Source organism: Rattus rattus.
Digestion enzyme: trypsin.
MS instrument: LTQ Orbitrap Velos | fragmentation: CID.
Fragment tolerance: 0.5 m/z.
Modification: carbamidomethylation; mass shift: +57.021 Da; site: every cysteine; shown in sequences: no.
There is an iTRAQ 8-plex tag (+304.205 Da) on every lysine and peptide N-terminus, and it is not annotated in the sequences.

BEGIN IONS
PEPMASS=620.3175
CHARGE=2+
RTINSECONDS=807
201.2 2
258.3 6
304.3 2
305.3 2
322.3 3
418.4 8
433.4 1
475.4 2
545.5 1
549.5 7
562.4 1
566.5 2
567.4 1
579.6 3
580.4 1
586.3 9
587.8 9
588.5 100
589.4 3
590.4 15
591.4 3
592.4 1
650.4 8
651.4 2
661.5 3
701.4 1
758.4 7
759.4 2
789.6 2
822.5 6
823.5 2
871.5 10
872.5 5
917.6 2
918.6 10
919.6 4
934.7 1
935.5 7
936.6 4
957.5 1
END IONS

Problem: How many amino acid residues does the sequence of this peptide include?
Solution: The peptide has 8 residues.

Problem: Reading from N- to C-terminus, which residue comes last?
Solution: That is arginine (R).

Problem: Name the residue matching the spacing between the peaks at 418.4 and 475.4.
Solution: Measured gap 57.0 versus residue mass 57.0: a match to glycine (G).

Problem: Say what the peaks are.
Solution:
- 322.3: y2 +M[Oxidation]R
- 650.4: y5 +AQE
- 822.5: y7 +GD
- 418.4: b1 +L
- 475.4: b2 +G
- 590.4: b3 +D
- 661.5: b4 +A
- 918.6: b6 +QE
- 304.3: y2-H2O
- 591.4: b3 isotope
- 651.4: y5 isotope
- 823.5: y7 isotope
- 919.6: b6 isotope

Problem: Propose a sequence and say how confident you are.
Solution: LGDAQEM[Oxidation]R
Estimated confidence: 0.99

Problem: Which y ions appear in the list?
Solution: y2, y5 and y7.

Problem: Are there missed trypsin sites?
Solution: Missed cleavages: none.